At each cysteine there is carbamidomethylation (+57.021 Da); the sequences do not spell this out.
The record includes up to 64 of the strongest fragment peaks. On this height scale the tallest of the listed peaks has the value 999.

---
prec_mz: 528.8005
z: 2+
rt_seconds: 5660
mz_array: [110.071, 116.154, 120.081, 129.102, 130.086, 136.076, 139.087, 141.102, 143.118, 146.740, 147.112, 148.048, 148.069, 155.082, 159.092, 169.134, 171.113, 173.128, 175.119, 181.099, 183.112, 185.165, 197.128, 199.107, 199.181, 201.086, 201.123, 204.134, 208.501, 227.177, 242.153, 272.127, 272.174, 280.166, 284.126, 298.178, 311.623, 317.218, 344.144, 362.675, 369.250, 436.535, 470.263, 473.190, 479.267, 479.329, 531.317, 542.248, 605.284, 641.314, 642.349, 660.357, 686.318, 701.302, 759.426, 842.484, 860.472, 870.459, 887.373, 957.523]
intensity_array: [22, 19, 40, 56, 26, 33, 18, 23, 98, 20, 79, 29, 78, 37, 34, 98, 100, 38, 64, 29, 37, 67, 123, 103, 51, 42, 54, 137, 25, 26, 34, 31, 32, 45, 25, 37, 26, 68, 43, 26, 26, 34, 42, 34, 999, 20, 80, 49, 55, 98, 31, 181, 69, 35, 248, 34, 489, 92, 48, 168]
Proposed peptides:
#1 VPTVEDVIGK - 0.99
Calculated monoisotopic mass: 1055.5863 Da
Intensity explained: 74%
Cleavages seen: 9 of 9
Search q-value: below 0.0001
Taxon: Caenorhabditis elegans
Neutral mass: 1055.586 Da
Order not fixed by the main ion series: none
Explained peaks: 147.11 [y_1], 204.13 [y_2], 317.22 [y_3], 531.32 [y_5], 660.36 [y_6], 759.43 [y_7], 860.47 [y_8], 957.52 [y_9], 479.27 [y_9++], 197.13 [b_2], 298.18 [b_3], 641.31 [b_6], 129.10 [y_1-H2O], 130.09 [y_1-NH3], 642.35 [y_6-H2O], 470.26 [y_9-H2O++], 280.17 [b_3-H2O], 169.13 [a_2], 143.12 [int. IG-CO], 171.11 [int. IG], 173.13 [int. TV-CO], 181.10 [int. PT-H2O], 183.11 [int. TV-H2O], 199.11 [int. PT], 201.12 [int. TV], 344.14 [int. VED], 542.25 [int. PTVED]

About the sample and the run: Species of origin: Caenorhabditis elegans. Sample details: material: whole body; genotype: wild type; treatment: Escherichia coli OP50 (control); time: 12 h post L4 (young adult); medium: peptone-free medium plates. Digest: trypsin. Data were collected with HCD fragmentation on Orbitrap Fusion Lumos.